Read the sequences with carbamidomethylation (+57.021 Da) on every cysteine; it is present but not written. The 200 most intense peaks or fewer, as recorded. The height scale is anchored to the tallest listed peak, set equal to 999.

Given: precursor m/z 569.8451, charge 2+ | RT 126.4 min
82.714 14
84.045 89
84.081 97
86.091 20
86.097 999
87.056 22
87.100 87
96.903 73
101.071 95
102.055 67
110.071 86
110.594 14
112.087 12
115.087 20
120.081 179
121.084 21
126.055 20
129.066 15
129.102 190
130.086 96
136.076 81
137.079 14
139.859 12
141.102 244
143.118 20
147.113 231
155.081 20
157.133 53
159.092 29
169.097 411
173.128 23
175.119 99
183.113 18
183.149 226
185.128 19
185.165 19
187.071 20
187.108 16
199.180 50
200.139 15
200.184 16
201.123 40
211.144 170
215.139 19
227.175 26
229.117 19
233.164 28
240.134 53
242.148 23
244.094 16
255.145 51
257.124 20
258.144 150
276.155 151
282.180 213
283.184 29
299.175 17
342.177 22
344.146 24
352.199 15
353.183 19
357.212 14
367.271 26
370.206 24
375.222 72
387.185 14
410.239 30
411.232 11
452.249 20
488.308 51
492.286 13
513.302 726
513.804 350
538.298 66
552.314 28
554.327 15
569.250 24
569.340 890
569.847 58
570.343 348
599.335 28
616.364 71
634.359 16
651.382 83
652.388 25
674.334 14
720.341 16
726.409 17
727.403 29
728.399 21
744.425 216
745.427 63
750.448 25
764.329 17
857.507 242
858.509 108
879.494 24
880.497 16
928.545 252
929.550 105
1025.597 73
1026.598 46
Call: IPAIQQLVEK (firm, 99%)
Chemical formula: C52H91N13O15
Monoisotopic mass: 1137.6758 Da
Precursor error: -0.1 ppm
Explained intensity: 70%
Cleavages seen: 9 of 9
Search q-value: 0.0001
Measured neutral mass: 1137.676 Da
Order not fixed by the main ion series: none
Fragment assignments:
immonium E-H2O	84.05
immonium K-NH3	84.08
immonium L/I	86.10
immonium L/I 13C	87.10
immonium Q	101.07
immonium E	102.06
y1-H2O	129.10
y1-NH3	130.09
internal PA-CO	141.10
y1	147.11
internal AI-CO	157.13
internal PA	169.10
a2	183.15
internal AI	185.13
internal VE-CO	201.12
b2	211.14
internal VE	229.12
internal IQ	242.15
internal QQ	257.12
y2-H2O	258.14
y2	276.16
b3	282.18
b3 13C	283.18
y3-H2O	357.21
internal IQQ	370.21
y3	375.22
internal PAIQ	410.24
y4	488.31
y9(2+)	513.30
y9(2+) 13C	513.80
internal PAIQQ	538.30
p(2+)	569.85
y5-NH3	599.34
y5	616.36
b6-NH3	634.36
b6	651.38
b6 13C	652.39
y6-H2O	726.41
y6-NH3	727.40
y6	744.43
y6 13C	745.43
y7	857.51
y7 13C	858.51
y8	928.55
y8 13C	929.55
y9	1025.60
y9 13C	1026.60

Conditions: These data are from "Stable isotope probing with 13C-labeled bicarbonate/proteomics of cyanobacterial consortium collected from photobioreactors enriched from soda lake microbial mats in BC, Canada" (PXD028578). Recorded for this sample: organism: cyanobacterial consortium (Candidatus Phormidium alkaliphilum with heterotrophic bacteria); material: cell pellet; treatment: 13C-bicarbonate (2% 13C); setting: stirred photobioreactor, 16:8 h light:dark. Proteolysis was carried out with trypsin. Instrument = Q Exactive; fragmentation = HCD.